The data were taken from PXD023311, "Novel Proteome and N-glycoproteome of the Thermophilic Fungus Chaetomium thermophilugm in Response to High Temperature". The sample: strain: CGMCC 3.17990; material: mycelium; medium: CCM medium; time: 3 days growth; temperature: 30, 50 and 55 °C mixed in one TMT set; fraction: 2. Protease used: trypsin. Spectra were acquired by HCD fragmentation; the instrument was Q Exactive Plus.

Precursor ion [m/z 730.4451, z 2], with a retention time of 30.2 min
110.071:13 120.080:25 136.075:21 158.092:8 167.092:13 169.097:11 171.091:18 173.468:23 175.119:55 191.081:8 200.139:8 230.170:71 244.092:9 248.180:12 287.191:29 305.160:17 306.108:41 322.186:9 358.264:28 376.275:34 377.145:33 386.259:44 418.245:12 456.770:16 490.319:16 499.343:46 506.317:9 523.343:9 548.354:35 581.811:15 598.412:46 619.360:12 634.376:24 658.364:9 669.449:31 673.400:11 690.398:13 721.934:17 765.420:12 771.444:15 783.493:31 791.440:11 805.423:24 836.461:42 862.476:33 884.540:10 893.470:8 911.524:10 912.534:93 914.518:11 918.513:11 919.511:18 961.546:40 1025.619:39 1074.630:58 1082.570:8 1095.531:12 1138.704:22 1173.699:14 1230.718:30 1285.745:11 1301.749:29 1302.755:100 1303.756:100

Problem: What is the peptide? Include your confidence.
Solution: [TMT6plex]-GVIVANEILFR (confident, 99%)

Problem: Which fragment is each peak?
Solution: [(912.534, "b7"), (230.170, "intact tag"), (1074.630, "y9"), (175.119, "y1"), (598.412, "b4"), (499.343, "b3"), (386.259, "b2"), (961.546, "y8"), (1025.619, "b8"), (548.354, "y4"), (862.476, "y7"), (783.493, "b6"), (669.449, "b5"), (287.191, "b1"), (358.264, "a2"), (120.080, "imm. F"), (1138.704, "b9"), (305.160, "y2-NH3"), (721.934, "parent-NH3(2+)"), (1173.699, "y10"), (418.245, "y3-NH3"), (791.440, "y6"), (884.540, "a7"), (322.186, "y2"), (244.092, "NE internal"), (158.092, "y1-NH3")]

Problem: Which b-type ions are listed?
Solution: b1, b2, b3, b4, b5, b6, b7, b8 and b9.

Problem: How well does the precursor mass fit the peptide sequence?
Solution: The theoretical m/z is 730.4453, which gives an error of -0.3 ppm.